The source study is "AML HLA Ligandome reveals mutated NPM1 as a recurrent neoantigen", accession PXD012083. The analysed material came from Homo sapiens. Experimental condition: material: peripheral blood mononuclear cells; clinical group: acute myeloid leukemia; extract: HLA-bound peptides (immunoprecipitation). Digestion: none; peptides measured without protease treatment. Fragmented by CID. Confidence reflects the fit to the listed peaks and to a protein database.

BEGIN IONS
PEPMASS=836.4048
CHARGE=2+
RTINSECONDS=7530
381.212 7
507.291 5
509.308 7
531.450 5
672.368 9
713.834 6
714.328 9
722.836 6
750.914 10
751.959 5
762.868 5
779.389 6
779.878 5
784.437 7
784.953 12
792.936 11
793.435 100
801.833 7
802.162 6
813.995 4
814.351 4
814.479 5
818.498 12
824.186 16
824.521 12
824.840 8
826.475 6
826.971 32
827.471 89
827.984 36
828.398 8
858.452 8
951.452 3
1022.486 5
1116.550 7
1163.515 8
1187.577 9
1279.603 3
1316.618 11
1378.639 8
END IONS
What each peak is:
- 381.212: y3 +SKF
- 509.308: y4 +K
- 672.368: y5 +Y
- 858.452: y6 +W
- 1116.550: y8 +EE
- 1187.577: y9 +A
- 1316.618: y10 +E
- 722.836: y11^2 +Q
- 779.389: y12^2 +L
- 814.351: b7
- 1163.515: b9 +WY
- 1378.639: b11 +KS
- 713.834: y11-H2O^2
- 714.328: y11-NH3^2
- 507.291: int YKSK
Match: NLQEAEEWYKSKF, probability 0.99
Mods: none
Calculated monoisotopic mass: 1670.7940 Da
Bond coverage: 10 of 12
From protein: Vimentin (VIM, P08670)
Measured neutral mass: 1670.795 Da
Residues whose order the peaks leave open: K12-F13